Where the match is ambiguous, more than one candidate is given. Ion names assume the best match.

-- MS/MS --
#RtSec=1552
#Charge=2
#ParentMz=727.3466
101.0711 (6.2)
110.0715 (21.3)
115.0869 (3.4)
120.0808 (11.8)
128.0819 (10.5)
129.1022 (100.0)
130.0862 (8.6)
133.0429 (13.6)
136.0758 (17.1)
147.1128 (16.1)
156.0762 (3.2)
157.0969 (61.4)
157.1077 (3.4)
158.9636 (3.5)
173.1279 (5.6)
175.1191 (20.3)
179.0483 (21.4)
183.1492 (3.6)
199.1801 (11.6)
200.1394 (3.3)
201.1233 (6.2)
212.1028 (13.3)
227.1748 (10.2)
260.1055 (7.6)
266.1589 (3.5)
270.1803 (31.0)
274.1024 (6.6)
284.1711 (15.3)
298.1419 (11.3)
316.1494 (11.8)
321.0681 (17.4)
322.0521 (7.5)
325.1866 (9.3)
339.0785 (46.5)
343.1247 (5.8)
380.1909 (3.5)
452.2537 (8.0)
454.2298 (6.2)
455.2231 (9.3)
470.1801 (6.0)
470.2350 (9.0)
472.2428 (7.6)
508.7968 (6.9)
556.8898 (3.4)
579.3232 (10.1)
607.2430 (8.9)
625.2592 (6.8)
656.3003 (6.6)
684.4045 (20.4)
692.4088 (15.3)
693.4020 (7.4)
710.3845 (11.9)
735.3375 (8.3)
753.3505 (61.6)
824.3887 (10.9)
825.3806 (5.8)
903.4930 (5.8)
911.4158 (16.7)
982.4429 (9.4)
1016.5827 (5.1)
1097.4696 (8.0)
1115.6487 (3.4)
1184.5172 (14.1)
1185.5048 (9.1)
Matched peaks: imm H = 110.0715; a1 = 129.1022; y1-NH3 = 130.0862; y1 = 147.1128; b1 = 157.0969; internal-LS-CO = 173.1279; internal-LS = 201.1233; y2-H2O = 266.1589; b2 = 270.1803; internal-SDA = 274.1024; y2 = 284.1711; internal-LSD-H2O = 298.1419; internal-LSD = 316.1494; b4-H2O = 454.2298; y4 = 470.2350; b4 = 472.2428; internal-PGEGEH = 607.2430; y6 = 656.3003; y7-H2O = 735.3375; y7 = 753.3505; y8 = 824.3887; y9 = 911.4158; y12 = 1184.5172
Candidates:
#1 (carb)-ILSDASAPGEGEHK (almost certain, 99%)
Molecular formula: C60H96N18O24 | Precursor mass error: -4.0 ppm | Intensity explained: 52% | Source protein: 5'-3' exoribonuclease 2 (XRN2, Q9H0D6) | Position in protein: 194-207 | Protein's organism: Homo sapiens | Neutral mass: 1452.679 Da | Order not fixed by the main ion series: S3-D4, G9-E10, G11-E12

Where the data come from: Origin (species): Homo sapiens. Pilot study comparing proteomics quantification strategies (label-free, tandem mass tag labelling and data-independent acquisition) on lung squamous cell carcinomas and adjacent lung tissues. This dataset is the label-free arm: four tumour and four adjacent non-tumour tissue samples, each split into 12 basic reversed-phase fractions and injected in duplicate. Recorded for this sample: material: lung tissue; clinical group: lung squamous cell carcinoma tumor; method: label-free LC-MS/MS, Q Exactive, basic reversed-phase fractionation; fraction: bRPLC fraction 12. Peptide fragmentation: HCD.